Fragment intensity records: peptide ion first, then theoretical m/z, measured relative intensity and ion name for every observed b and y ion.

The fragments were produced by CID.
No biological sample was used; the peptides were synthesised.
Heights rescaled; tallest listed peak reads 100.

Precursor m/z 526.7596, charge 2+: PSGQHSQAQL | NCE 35
m=921.417;h=6.00 [b9]
m=868.427;h=2.00 [y8]
m=793.359;h=15.00 [b8]
m=722.322;h=12.00 [b7]
m=683.347;h=5.00 [y6]
m=594.263;h=3.00 [b6]
m=546.288;h=4.00 [y5]
m=507.231;h=20.00 [b5]
m=478.233;h=3.00 [y9++]
m=461.212;h=100.00 [b9++]
m=459.256;h=2.00 [y4]
m=434.717;h=4.00 [y8++]
m=406.206;h=20.00 [y7++]
m=397.183;h=8.00 [b8++]
m=370.172;h=4.00 [b4]
m=361.664;h=4.00 [b7++]
m=331.198;h=8.00 [y3]
m=260.160;h=2.00 [y2]
m=242.114;h=11.00 [b3]
m=185.092;h=2.00 [b2]

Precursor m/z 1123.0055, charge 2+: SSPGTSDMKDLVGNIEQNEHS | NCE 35
m=1973.887;h=1.00 [y18]
m=1873.860;h=2.00 [b18]
m=1815.818;h=2.00 [y16]
m=1759.817;h=3.00 [b17]
m=1728.786;h=2.00 [y15]
m=1631.758;h=5.00 [b16]
m=1613.759;h=16.00 [y14]
m=1502.716;h=7.00 [b15]
m=1482.718;h=6.00 [y13]
m=1389.631;h=4.00 [b14]
m=1354.623;h=16.00 [y12]
m=1275.589;h=2.00 [b13]
m=1239.596;h=15.00 [y11]
m=1218.567;h=23.00 [b12]
m=1126.512;h=2.00 [y10]
m=1079.490;h=7.00 [y20++]
m=1070.484;h=27.00 [b20++]
m=1035.974;h=100.00 [y19++]
m=1027.444;h=97.02 [y9]
m=1006.415;h=9.00 [b10]
m=1001.955;h=1.00 [b19++]
m=987.447;h=1.00 [y18++]
m=970.422;h=10.00 [y8]
m=958.936;h=3.00 [y17++]
m=908.413;h=2.00 [y16++]
m=891.388;h=3.00 [b9]
m=864.896;h=2.00 [y15++]
m=856.380;h=8.00 [y7]
m=807.383;h=2.00 [y14++]
m=763.293;h=2.00 [b8]
m=743.295;h=11.00 [y6]
m=638.298;h=2.00 [b13++]
m=632.252;h=2.00 [b7]
m=614.253;h=5.00 [y5]
m=486.194;h=3.00 [y4]

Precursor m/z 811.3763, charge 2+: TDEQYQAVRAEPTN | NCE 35
m=1291.591;h=100.00 [b11]
m=1162.549;h=9.00 [b10]
m=1148.569;h=5.00 [y10]
m=1091.512;h=12.00 [b9]
m=985.506;h=7.00 [y9]
m=935.411;h=18.01 [b8]
m=857.448;h=9.00 [y8]
m=836.342;h=3.00 [b7]
m=786.410;h=6.00 [y7]
m=765.305;h=4.00 [b6]
m=745.350;h=9.00 [b13++]
m=703.339;h=2.00 [y12++]
m=694.826;h=3.00 [b12++]
m=687.342;h=35.01 [y6]
m=646.299;h=2.00 [b11++]
m=637.246;h=4.00 [b5]
m=531.241;h=3.00 [y5]
m=474.183;h=3.00 [b4]
m=460.204;h=3.00 [y4]
m=331.161;h=35.01 [y3]

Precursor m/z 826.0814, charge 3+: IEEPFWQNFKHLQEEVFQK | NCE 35
m=1191.547;h=3.00 [b9]
m=1182.076;h=10.00 [y18++]
m=1165.566;h=9.00 [b18++]
m=1157.595;h=4.00 [y9]
m=1117.555;h=34.01 [y17++]
m=1101.536;h=3.00 [b17++]
m=1053.034;h=100.00 [y16++]
m=1044.479;h=9.00 [b8]
m=1028.002;h=6.00 [b16++]
m=1020.536;h=6.00 [y8]
m=1004.507;h=9.00 [y15++]
m=978.468;h=5.00 [b15++]
m=930.973;h=7.00 [y14++]
m=913.947;h=5.00 [b14++]
m=907.452;h=5.00 [y7]
m=849.425;h=4.00 [b13++]
m=837.934;h=3.00 [y13++]
m=802.377;h=5.00 [b6]
m=785.396;h=7.00 [b12++]
m=779.393;h=4.00 [y6]
m=773.904;h=7.00 [y12++]
m=728.854;h=3.00 [b11++]
m=716.883;h=2.00 [y11++]
m=650.351;h=3.00 [y5]
m=643.349;h=4.00 [y10++]
m=616.298;h=1.00 [b5]
m=579.301;h=4.00 [y9++]
m=521.308;h=3.00 [y4]
m=510.772;h=3.00 [y8++]
m=469.229;h=2.00 [b4]
m=422.240;h=1.00 [y3]
m=372.177;h=3.00 [b3]
m=243.134;h=4.00 [b2]

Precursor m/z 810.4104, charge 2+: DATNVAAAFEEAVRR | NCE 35
m=1445.702;h=6.00 [b14]
m=1119.495;h=3.00 [b11]
m=1048.553;h=2.00 [y9]
m=977.516;h=2.00 [y8]
m=906.479;h=2.00 [y7]
m=752.897;h=100.00 [y14++]
m=717.378;h=4.00 [y13++]
m=714.342;h=1.00 [b8]
m=666.855;h=3.00 [y12++]
m=630.368;h=5.00 [y5]
m=609.833;h=3.00 [y11++]
m=560.299;h=2.00 [y10++]
m=524.780;h=2.00 [y9++]
m=501.326;h=5.00 [y4]
m=489.262;h=1.00 [y8++]

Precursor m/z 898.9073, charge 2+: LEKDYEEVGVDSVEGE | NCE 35
m=1592.733;h=2.00 [b14]
m=1554.681;h=3.00 [y14]
m=1463.690;h=15.00 [b13]
m=1426.586;h=5.00 [y13]
m=1364.622;h=5.00 [b12]
m=1311.559;h=4.00 [y12]
m=1277.590;h=14.00 [b11]
m=1162.563;h=52.00 [b10]
m=1148.495;h=13.00 [y11]
m=1063.494;h=13.00 [b9]
m=1019.453;h=23.00 [y10]
m=1006.473;h=100.00 [b8]
m=907.404;h=13.00 [b7]
m=890.410;h=54.98 [y9]
m=842.365;h=9.00 [y15++]
m=825.381;h=13.00 [b15++]
m=796.870;h=28.00 [b14++]
m=791.342;h=89.99 [y8]
m=778.362;h=34.01 [b6]
m=734.320;h=10.00 [y7]
m=732.349;h=4.00 [b13++]
m=682.814;h=6.00 [b12++]
m=649.319;h=6.00 [b5]
m=639.298;h=7.00 [b11++]
m=635.252;h=26.00 [y6]
m=581.785;h=3.00 [b10++]
m=520.225;h=5.00 [y5]
m=503.740;h=2.00 [b8++]
m=486.256;h=3.00 [b4]
m=433.193;h=4.00 [y4]
m=334.124;h=5.00 [y3]